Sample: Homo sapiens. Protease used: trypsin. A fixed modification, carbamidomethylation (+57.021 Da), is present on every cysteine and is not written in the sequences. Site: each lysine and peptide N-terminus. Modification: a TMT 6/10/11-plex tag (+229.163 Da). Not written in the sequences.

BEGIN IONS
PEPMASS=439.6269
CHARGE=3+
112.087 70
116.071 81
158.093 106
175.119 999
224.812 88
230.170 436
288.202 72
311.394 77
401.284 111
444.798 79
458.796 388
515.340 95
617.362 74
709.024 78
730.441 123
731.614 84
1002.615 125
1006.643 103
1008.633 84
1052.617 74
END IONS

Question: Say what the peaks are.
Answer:
mz,ion
175.119,y1
288.202,y2
401.284,y3
617.362,y5
730.441,y6
458.796,b4^2+
515.340,b5^2+
158.093,y1-17
112.087,R-17 immonium
230.170,intact tag

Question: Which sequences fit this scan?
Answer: KLSELLR
Estimated confidence: probable, 90%
Lower-ranked matches: none